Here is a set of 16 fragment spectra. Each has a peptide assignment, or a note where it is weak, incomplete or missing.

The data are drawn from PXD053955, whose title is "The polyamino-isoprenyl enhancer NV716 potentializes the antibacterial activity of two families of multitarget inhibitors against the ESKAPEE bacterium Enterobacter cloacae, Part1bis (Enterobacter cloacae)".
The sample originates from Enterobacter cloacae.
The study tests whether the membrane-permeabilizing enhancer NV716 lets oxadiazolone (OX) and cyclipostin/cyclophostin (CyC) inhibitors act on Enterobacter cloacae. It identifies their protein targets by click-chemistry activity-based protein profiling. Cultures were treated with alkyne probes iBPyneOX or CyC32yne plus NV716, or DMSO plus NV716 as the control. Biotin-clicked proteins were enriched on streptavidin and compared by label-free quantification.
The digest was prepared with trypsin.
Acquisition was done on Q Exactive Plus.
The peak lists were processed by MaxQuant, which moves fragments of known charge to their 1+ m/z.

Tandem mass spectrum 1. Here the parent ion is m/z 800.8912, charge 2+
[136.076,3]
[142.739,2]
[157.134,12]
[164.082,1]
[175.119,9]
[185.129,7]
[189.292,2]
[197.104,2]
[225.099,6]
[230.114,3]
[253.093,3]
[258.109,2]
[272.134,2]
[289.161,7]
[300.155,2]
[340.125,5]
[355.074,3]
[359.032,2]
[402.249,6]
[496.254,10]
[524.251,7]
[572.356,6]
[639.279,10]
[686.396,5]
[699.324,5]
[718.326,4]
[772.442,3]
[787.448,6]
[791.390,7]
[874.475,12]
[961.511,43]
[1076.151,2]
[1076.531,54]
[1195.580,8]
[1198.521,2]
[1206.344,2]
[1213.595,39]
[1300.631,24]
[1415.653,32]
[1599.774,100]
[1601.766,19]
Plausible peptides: {"AIDSHDSSTNGLINR at M+1": "99%"}
Intensity explained: 90%; Protein: Glucose-6-phosphate isomerase (pgi, A0ABD0BT33); Residues: 529-543; Protein's organism: Enterobacter cloacae
Peak labels:
y(1): 175.119
y(2): 289.161
y(3): 402.249
y(5): 572.356
y(6): 686.396
y(7): 787.448
y(8): 874.475
y(9): 961.511
y(10): 1076.531
y(11): 1213.595
y(12): 1300.631
y(13): 1415.653
b(2): 185.129
b(3): 300.155
b(5): 524.251
b(6): 639.279
b(12): 1198.521
y(2)-NH3: 272.134
y(11)-H2O: 1195.580
y(13)-H2O 2+: 699.324
a(2): 157.134
a(5): 496.254
precursor-H2O 2+: 791.390
precursor: 1599.774
internal-SH-CO: 197.104
internal-SH: 225.099
internal-HD: 253.093
internal-DSH: 340.125

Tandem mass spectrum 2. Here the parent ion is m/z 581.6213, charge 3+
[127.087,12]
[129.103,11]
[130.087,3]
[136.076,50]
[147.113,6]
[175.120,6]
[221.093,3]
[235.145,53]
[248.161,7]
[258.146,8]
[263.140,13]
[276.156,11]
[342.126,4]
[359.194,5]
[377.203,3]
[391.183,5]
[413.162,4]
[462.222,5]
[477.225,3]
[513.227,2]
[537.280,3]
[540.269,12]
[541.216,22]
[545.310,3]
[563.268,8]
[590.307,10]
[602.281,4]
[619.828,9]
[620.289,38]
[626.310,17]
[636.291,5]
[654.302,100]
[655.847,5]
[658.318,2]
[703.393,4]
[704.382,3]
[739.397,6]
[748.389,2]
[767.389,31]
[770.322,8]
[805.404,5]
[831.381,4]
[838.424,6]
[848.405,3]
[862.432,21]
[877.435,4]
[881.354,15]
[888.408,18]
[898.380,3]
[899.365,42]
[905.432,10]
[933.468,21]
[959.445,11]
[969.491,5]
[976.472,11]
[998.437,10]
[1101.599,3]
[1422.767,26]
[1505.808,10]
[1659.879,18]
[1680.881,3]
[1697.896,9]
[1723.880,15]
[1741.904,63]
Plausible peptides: {"M[+15.9949]GHAGAIIAGGK[+43.0058]GTADEK": "85%", "anything else": "15%"}
Intensity explained: 44%
Peak labels:
y(1): 147.113
y(2): 276.156
y(3): 391.183
y(4): 462.222
y(5): 563.268
y(6): 620.289
y(8): 848.405
y(9): 905.432
y(10): 976.472
b(3): 342.126
b(4): 413.162
b(6): 541.216
b(7): 654.302
b(8): 767.389
b(9): 838.424
y(1)-H2O: 129.103
y(1)-NH3: 130.087
y(2)-H2O: 258.146
y(6)-H2O: 602.281
y(8)-NH3: 831.381
y(9)-NH3: 888.408
y(10)-NH3: 959.445
b(6)-CH4SO: 477.225
b(7)-CH4SO: 590.307
b(7)-H2O: 636.291
b(8)-CH4SO: 703.393
b(10)-H2O: 877.435
a(6): 513.227
a(7): 626.310
a(8): 739.397

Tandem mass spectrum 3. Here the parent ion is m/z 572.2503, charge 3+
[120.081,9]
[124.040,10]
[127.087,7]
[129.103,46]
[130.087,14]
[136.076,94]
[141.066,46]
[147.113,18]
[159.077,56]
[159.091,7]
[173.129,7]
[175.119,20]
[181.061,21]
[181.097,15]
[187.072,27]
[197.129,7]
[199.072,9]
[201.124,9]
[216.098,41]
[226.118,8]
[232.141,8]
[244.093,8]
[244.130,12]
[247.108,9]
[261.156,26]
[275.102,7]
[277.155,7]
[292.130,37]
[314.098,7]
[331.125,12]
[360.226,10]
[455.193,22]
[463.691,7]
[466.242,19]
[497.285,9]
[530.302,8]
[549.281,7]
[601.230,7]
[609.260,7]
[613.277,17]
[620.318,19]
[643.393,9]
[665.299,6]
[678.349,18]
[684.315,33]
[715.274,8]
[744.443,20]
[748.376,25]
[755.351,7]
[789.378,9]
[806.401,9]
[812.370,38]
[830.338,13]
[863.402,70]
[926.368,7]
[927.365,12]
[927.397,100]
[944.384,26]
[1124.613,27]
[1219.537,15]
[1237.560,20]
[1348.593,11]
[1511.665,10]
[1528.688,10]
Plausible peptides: {"GEYQYLNPNDHVNK with an aluminium ion in place of three protons (+23.958 Da) (unlocalised)": "40%", "anything else": "60%"}
Peak labels:
y(1): 147.113
y(2): 261.156
y(3): 360.226
y(4): 497.285
y(10): 1237.560
y(12): 1528.688
b(2): 187.072
y(1)-H2O: 129.103
y(1)-NH3: 130.087
y(2)-NH3: 244.130
y(7)-NH3: 830.338
y(8)-NH3: 944.384
y(10)-H2O: 1219.537
y(11)-NH3: 1348.593
y(12)-NH3: 1511.665
a(2): 159.077
internal-YQY: 455.193
imm(Y): 136.076

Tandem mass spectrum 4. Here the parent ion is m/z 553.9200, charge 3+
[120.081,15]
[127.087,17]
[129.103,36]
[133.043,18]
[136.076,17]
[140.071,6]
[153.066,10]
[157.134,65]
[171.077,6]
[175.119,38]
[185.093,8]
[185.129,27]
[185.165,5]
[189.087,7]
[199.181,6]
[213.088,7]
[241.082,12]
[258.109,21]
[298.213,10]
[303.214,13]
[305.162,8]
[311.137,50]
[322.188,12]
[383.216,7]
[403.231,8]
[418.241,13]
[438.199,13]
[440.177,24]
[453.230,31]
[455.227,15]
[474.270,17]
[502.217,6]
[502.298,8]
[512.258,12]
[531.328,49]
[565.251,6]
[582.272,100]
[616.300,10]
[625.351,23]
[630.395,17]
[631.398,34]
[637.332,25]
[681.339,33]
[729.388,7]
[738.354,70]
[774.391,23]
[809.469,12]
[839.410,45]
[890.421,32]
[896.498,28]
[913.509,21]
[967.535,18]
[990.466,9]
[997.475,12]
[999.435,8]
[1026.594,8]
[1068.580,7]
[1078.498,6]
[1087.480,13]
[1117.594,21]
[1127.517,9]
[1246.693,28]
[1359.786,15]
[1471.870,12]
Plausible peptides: {"ETAK[+43.0058]STC[+57.0215]TGVEMFR": "90%"}
Intensity explained: 33%
Peak labels:
y(1): 175.119
y(2): 322.188
y(3): 453.230
y(4): 582.272
y(5): 681.339
y(6): 738.354
y(7): 839.410
y(8): 999.435
b(10): 1078.498
y(2)-NH3: 305.162
y(4)-NH3: 565.251
b(2)-H2O: 213.088
b(4)-H2O: 455.227
imm(F): 120.081
imm(C(cam)): 133.043

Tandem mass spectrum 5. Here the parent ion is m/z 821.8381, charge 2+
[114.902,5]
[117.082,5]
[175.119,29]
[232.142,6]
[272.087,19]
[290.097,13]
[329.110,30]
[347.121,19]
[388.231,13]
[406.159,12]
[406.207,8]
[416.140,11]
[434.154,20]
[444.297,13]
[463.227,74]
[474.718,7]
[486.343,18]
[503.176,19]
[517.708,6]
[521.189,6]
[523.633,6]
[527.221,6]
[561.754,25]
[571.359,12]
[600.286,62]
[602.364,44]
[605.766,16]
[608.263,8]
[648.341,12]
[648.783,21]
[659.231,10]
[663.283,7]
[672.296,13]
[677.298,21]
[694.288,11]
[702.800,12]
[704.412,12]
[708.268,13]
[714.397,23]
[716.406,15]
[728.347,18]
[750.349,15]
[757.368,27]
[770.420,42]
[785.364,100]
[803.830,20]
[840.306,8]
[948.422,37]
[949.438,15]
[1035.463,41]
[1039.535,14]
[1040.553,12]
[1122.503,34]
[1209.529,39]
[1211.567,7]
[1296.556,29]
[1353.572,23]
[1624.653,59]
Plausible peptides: {"[+27.9949]-SSSGSSSSYGQHGSGSR": "75%", "anything else": "25%"}
Peak labels:
y(1): 175.119
y(4): 406.207
y(5): 463.227
y(6): 600.286
y(7): 728.347
y(8): 785.364
y(9): 948.422
y(9) 2+: 474.718
y(10): 1035.463
y(11): 1122.503
y(11) 2+: 561.754
y(12): 1209.529
y(13): 1296.556
y(13) 2+: 648.783
y(14): 1353.572
y(14) 2+: 677.298
b(3): 290.097
b(4): 347.121
b(5): 434.154
b(6): 521.189
b(3)-H2O: 272.087
b(4)-H2O: 329.110
b(5)-H2O: 416.140
b(6)-H2O: 503.176
b(9)-H2O: 840.306
a(5): 406.159

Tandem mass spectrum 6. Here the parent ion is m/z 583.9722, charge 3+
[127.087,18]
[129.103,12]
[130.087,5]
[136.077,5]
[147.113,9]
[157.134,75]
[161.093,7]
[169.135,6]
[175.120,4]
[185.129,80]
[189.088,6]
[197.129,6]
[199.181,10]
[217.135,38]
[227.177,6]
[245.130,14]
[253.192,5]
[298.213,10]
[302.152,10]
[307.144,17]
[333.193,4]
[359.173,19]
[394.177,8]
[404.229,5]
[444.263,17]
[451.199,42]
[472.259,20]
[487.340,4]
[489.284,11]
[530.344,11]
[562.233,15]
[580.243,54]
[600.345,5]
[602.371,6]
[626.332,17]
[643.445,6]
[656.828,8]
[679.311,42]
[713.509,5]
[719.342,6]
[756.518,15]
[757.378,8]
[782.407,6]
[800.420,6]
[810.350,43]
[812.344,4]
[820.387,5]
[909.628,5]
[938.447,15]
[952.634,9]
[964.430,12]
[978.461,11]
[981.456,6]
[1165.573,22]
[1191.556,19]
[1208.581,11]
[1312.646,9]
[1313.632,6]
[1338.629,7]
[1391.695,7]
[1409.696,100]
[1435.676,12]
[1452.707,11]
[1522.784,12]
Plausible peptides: no reliable match

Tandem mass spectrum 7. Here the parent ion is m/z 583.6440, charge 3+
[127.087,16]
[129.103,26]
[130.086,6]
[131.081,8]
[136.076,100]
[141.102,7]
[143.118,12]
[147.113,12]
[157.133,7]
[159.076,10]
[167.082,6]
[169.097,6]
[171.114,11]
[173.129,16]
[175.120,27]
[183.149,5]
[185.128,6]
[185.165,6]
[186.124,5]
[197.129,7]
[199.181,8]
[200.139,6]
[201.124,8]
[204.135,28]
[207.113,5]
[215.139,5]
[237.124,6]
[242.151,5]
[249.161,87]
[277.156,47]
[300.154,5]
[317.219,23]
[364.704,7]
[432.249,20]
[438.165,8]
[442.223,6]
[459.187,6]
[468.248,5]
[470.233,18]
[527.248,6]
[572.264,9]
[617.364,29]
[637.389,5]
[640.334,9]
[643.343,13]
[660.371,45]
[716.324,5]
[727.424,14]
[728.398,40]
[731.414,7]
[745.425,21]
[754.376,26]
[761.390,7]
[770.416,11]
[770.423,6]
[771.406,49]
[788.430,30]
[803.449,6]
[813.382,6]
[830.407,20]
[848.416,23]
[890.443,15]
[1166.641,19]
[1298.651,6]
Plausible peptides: {"YLLGTENGIQGK[+43.0058]DLGK": "90%"}
Intensity explained: 57%
Peak labels:
y(1): 147.113
y(2): 204.135
y(3): 317.219
y(4): 432.249
y(6): 660.371
y(7): 788.430
b(2): 277.156
b(8): 848.416
y(1)-H2O: 129.103
y(1)-NH3: 130.086
y(2)-H2O: 186.124
y(6)-NH3: 643.343
y(7)-H2O: 770.416
y(7)-NH3: 771.406
b(8)-H2O: 830.407
a(2): 249.161
internal-GT-CO: 131.081
internal-LG-CO: 143.118
internal-GT: 159.076
internal-LG: 171.114
internal-IQ: 242.151
imm(Y): 136.076

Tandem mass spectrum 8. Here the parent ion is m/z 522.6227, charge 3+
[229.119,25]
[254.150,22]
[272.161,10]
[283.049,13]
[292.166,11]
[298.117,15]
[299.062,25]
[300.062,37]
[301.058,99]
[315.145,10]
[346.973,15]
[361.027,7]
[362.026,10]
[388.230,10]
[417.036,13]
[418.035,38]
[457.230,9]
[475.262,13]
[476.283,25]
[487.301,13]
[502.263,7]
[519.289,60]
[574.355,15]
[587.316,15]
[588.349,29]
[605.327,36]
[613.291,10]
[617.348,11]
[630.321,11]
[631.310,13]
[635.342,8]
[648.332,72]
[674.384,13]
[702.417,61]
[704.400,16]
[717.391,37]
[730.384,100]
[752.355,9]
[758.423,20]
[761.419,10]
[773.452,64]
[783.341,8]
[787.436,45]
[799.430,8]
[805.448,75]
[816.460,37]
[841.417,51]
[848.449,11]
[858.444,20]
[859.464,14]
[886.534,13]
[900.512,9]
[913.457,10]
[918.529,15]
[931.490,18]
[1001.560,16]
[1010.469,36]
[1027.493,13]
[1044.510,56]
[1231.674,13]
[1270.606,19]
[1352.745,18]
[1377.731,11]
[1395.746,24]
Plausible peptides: {"GIYKLETLEGSK[+43.0058]GK": "20%", "GIYKLETIEGSK[+43.0058]GK": "20%", "anything else": "60%"}
The I/L forms fit the peaks equally well.
Peak labels, assuming the first:
y(5): 519.289
y(6): 648.332
y(7): 761.419
y(12): 1395.746
b(6): 704.400
b(7): 805.448
b(8): 918.529
y(5)-NH3: 502.263
y(6)-H2O: 630.321
y(6)-NH3: 631.310
y(12)-H2O: 1377.731
b(7)-H2O: 787.436
b(8)-H2O: 900.512
b(11)-H2O 2+: 587.316

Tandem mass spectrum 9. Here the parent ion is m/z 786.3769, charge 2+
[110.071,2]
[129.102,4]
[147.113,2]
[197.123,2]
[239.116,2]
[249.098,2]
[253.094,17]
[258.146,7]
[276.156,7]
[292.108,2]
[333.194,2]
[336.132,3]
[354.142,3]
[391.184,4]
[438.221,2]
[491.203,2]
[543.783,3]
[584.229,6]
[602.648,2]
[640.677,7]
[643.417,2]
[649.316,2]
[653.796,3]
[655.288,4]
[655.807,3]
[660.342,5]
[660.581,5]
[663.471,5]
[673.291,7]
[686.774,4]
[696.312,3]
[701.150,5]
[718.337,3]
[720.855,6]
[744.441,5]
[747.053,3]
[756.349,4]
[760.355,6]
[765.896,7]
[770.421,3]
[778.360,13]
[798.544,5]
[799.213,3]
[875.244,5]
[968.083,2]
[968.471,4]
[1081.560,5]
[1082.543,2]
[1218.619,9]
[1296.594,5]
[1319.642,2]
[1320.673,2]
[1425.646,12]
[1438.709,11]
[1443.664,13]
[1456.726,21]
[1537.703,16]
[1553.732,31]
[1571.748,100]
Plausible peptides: {"DHTHLALNKEDEK, carrying a sodium ion in place of a proton (+21.982 Da) at an undetermined site": "90%"}
Peak labels:
y(1): 147.113
y(2): 276.156
y(3): 391.184
y(8): 968.471
y(9): 1081.560
y(10): 1218.619
y(11): 1319.642
y(11) 2+: 660.342
y(12): 1456.726
b(2): 253.094
b(3): 354.142
b(4): 491.203
b(11): 1296.594
b(12): 1425.646
y(1)-H2O: 129.102
y(2)-H2O: 258.146
y(12)-H2O: 1438.709
b(3)-H2O: 336.132
precursor: 1571.748
imm(H): 110.071

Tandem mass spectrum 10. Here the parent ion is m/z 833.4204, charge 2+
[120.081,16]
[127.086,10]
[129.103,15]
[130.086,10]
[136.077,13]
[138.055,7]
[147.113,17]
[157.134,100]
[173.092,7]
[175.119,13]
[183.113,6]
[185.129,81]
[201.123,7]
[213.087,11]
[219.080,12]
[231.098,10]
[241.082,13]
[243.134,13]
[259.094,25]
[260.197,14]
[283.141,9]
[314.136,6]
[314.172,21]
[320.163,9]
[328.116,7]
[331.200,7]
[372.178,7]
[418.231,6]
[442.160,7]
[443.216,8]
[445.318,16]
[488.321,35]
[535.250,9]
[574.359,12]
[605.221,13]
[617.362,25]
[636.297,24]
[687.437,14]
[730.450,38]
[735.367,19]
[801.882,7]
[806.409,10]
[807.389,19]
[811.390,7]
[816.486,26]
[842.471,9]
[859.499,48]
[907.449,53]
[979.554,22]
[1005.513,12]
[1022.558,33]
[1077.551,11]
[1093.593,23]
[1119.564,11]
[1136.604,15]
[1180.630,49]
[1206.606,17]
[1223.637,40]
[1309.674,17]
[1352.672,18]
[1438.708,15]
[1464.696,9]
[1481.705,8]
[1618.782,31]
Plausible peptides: {"ALEESNYELEGK[+43.0058]IK": "90%"}
Intensity explained: 54%; Protein: Keratin, type I cytoskeletal 10 (KRT10, P13645); Residues: 166-179; Protein's organism: Homo sapiens
Peak labels:
y(1): 147.113
y(2): 260.197
y(4): 488.321
y(5): 617.362
y(6): 730.450
y(7): 859.499
y(8): 1022.558
y(9): 1136.604
y(10): 1223.637
y(11): 1352.672
y(12): 1481.705
b(2): 185.129
b(3): 314.172
b(4): 443.216
y(1)-H2O: 129.103
y(1)-NH3: 130.086
y(7)-NH3: 842.471
y(9)-NH3: 1119.564
y(10)-NH3: 1206.606
y(12)-NH3: 1464.696
a(2): 157.134
internal-EE-CO: 231.098
internal-EE-H2O: 241.082
internal-LE: 243.134
internal-EE: 259.094
internal-LEE: 372.178
imm(Y): 136.077

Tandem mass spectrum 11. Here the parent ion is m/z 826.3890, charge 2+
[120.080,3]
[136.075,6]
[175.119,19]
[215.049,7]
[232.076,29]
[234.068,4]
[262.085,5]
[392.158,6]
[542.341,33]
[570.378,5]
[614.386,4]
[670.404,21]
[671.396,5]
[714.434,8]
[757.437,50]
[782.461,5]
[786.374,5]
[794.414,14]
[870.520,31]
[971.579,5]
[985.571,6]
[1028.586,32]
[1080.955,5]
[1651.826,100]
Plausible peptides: {"AC[+57.0215]MNM[+15.9949]GTLSGAPK[+43.0058]VR": "70%", "AC[+57.0215]M[+15.9949]NMGTLSGAPK[+43.0058]VR": "20%"}
Positional isomers that this scan does not fully resolve.
Peak labels, assuming the first:
y(1): 175.119
y(4): 542.341
y(6): 670.404
y(7): 757.437
y(8): 870.520
y(9): 971.579
y(10): 1028.586
b(2): 232.076
internal-NM[+15.9949]: 262.085

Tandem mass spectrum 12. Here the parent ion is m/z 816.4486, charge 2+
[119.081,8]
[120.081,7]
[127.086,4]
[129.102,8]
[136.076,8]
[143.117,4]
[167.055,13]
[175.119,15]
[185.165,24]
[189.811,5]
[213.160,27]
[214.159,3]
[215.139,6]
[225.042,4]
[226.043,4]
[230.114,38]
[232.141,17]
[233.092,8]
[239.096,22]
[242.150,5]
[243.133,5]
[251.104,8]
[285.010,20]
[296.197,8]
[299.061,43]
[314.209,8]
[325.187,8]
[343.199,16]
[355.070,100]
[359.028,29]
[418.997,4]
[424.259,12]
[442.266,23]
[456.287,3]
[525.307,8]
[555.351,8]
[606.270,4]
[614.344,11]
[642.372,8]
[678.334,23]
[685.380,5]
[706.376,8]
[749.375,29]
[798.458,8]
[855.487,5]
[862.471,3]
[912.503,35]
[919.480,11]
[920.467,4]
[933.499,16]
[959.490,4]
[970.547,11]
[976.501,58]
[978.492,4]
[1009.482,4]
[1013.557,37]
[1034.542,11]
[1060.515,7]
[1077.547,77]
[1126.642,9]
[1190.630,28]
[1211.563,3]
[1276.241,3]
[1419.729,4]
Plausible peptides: {"VITQLTGGLAGM[+15.9949]AK[+43.0058]GR": "90%"}
Intensity explained: 57%
Peak labels:
y(1): 175.119
y(2): 232.141
y(6): 678.334
y(7): 749.375
y(9): 919.480
y(10): 976.501
y(11): 1077.547
y(12): 1190.630
y(14): 1419.729
b(2): 213.160
b(3): 314.209
b(4): 442.266
b(5): 555.351
y(7)-CH4SO: 685.380
y(8)-CH4SO: 798.458
y(9)-CH4SO: 855.487
y(10)-CH4SO: 912.503
y(11)-CH4SO: 1013.557
y(11)-NH3: 1060.515
y(12)-CH4SO: 1126.642
b(3)-H2O: 296.197
b(4)-H2O: 424.259
a(2): 185.165
internal-IT: 215.139
internal-TQ: 230.114
internal-QL: 242.150
internal-ITQ-H2O: 325.187
internal-ITQ: 343.199

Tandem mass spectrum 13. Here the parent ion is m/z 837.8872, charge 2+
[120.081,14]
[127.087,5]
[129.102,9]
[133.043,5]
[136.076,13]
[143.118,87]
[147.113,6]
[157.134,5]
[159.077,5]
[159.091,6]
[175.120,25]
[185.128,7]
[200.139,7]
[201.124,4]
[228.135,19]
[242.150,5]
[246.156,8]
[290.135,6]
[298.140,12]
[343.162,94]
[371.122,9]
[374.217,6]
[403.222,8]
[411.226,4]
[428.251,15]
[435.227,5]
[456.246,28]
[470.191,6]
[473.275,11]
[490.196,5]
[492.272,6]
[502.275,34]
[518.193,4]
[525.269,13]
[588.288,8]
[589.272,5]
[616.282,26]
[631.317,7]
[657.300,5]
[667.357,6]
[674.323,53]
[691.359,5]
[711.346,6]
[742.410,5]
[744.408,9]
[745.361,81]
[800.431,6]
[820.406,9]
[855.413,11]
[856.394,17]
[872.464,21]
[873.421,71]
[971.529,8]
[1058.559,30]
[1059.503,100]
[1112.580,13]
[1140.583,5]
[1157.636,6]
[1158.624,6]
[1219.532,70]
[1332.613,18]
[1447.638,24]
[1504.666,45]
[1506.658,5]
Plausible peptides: {"[+57.0215]-IGDLC[+57.0215]WQAGDQQAR": "90%"}
Intensity explained: 73%
Peak labels:
y(1): 175.120
y(2): 246.156
y(3): 374.217
y(4): 502.275
y(6): 674.323
y(7): 745.361
y(8): 873.421
y(9): 1059.503
y(10): 1219.532
y(11): 1332.613
y(12): 1447.638
y(13): 1504.666
b(2): 228.135
b(3): 343.162
b(4): 456.246
b(5): 616.282
y(6)-NH3: 657.300
y(8)-H2O: 855.413
y(8)-NH3: 856.394
a(1): 143.118
a(2): 200.139
a(4): 428.251
imm(C(cam)): 133.043
imm(W): 159.091

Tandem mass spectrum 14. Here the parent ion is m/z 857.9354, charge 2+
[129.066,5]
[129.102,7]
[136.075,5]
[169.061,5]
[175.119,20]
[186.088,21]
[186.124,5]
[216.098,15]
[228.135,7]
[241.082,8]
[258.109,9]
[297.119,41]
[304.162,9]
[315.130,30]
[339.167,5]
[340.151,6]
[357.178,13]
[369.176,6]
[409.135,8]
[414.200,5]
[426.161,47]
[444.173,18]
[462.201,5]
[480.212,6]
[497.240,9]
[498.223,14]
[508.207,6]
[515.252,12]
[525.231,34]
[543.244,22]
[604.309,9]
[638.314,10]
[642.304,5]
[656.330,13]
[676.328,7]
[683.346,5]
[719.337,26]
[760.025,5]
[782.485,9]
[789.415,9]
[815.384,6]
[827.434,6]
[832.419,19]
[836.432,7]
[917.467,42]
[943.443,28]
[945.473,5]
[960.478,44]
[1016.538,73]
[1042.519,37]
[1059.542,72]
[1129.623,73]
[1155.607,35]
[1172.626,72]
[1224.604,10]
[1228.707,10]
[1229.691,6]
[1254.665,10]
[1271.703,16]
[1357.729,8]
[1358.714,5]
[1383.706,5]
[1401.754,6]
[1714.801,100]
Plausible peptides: {"EGQEVIVQIDK[+43.0058]EER": "85%", "anything else": "15%"}
Intensity explained: 58%; Protein: Ribonuclease E (rne, A0A7H8UIZ4); Residues: 96-109; Protein's organism: Enterobacter cloacae
Peak labels:
y(1): 175.119
y(2): 304.162
y(4): 604.309
y(5): 719.337
y(6): 832.419
y(7): 960.478
y(8): 1059.542
y(9): 1172.626
y(10): 1271.703
b(3): 315.130
b(4): 444.173
b(5): 543.244
b(6): 656.330
y(6)-NH3: 815.384
y(7)-NH3: 943.443
y(8)-NH3: 1042.519
y(9)-NH3: 1155.607
y(10)-NH3: 1254.665
y(11)-NH3: 1383.706
b(2)-H2O: 169.061
b(3)-H2O: 297.119
b(4)-H2O: 426.161
b(5)-H2O: 525.231
b(6)-H2O: 638.314
a(5): 515.252
internal-GQ: 186.088
internal-VQ: 228.135
internal-QE: 258.109
internal-QEV-H2O: 339.167
internal-QEV: 357.178
internal-GQEV: 414.200

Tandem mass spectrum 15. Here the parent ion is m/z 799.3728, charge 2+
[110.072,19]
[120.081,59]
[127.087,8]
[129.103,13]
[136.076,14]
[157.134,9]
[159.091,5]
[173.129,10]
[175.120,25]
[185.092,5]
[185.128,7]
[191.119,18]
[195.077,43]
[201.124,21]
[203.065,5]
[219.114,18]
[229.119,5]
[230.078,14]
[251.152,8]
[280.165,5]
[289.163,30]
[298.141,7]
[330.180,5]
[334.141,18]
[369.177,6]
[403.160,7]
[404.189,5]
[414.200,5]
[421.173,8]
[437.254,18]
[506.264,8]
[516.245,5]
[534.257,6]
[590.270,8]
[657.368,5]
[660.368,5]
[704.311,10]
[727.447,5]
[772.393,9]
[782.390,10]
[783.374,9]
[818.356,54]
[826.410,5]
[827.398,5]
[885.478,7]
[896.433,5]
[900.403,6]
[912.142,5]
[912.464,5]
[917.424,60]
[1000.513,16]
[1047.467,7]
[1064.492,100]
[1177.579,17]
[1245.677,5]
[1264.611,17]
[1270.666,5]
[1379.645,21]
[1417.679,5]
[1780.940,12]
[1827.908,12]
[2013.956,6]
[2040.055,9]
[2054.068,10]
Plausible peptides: {"FAN[+0.9840]SLFVNNWDNR": "99%"}
Intensity explained: 63%
Peak labels:
y(1): 175.120
y(2): 289.163
y(3): 404.189
y(4): 590.270
y(5): 704.311
y(6): 818.356
y(7): 917.424
y(8): 1064.492
y(9): 1177.579
y(10): 1264.611
y(11): 1379.645
b(2): 219.114
b(3): 334.141
b(4): 421.173
b(5): 534.257
y(7)-NH3: 900.403
y(8)-NH3: 1047.467
b(4)-H2O: 403.160
b(5)-H2O: 516.245
a(2): 191.119
a(5): 506.264
internal-SL-CO: 173.129
internal-SL: 201.124
internal-N[+0.9840]S: 203.065
internal-DN: 230.078
imm(F): 120.081
imm(W): 159.091

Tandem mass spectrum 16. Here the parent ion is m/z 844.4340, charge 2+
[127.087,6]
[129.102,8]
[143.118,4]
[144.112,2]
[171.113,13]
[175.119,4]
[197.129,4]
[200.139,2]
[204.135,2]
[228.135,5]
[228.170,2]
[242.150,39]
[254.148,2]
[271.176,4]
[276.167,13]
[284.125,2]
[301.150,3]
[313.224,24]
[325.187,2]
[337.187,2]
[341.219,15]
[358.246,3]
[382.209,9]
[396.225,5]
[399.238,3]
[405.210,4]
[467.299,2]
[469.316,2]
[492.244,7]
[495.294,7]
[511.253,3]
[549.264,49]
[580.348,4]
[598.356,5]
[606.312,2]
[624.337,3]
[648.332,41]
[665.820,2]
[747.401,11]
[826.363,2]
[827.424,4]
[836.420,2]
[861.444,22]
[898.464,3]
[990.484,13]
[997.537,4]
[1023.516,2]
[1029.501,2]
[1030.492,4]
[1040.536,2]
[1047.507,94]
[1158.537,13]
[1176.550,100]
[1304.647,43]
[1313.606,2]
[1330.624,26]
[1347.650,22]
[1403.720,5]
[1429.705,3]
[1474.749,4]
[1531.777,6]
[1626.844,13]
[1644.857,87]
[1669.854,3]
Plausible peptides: {"IGAVK[+43.0058]EGENVVGSETR": "90%"}
Intensity explained: 69%; Protein: Protein RecA (recA, A0AB37VF55); Residues: 229-244; Protein's organism: Enterobacter cloacae
Peak labels:
y(1): 175.119
y(2): 276.167
y(3): 405.210
y(4): 492.244
y(5): 549.264
y(6): 648.332
y(7): 747.401
y(8): 861.444
y(9): 990.484
y(10): 1047.507
y(11): 1176.550
y(12): 1347.650
b(2): 171.113
b(3): 242.150
b(4): 341.219
b(8): 827.424
b(10): 1040.536
y(10)-H2O: 1029.501
y(11)-H2O: 1158.537
y(12)-NH3: 1330.624
y(12)-NH3 2+: 665.820
y(13)-NH3: 1429.705
b(5)-NH3: 495.294
b(6)-NH3: 624.337
b(10)-NH3: 1023.516
a(2): 143.118
a(4): 313.224
internal-GAV: 228.135
internal-VK[+43.0058]: 271.176
internal-K[+43.0058]E: 301.150
internal-GAVK[+43.0058]: 399.238